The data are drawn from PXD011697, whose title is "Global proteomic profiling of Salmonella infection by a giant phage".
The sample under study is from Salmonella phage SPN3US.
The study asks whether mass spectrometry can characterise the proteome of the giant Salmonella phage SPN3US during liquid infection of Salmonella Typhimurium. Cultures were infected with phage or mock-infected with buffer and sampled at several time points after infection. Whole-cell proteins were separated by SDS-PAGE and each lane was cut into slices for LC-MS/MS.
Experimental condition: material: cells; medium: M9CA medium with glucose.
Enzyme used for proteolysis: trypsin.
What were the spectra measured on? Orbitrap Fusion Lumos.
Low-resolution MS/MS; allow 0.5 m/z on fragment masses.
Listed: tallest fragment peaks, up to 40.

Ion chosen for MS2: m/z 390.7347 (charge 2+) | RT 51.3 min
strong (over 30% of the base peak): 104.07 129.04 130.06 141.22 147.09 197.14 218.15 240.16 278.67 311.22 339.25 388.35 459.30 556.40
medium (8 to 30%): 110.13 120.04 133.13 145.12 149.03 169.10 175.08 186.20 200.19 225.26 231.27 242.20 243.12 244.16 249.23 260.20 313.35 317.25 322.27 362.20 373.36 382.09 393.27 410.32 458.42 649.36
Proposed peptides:
  (-17.03)-QLPAAVAK (confidence 0.99)
Monoisotopic mass: 779.4541 Da
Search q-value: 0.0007
Measured neutral mass: 779.455 Da
Residues whose order the peaks leave open: Q1-L2
Fragment assignments: 147.09 -> y1; 218.15 -> y2; 317.25 -> y3; 388.35 -> y4; 459.30 -> y5; 556.40 -> y6; 278.67 -> y6 2+; 225.26 -> b2; 322.27 -> b3; 393.27 -> b4; 129.04 -> y1-H2O; 200.19 -> y2-H2O; 197.14 -> a2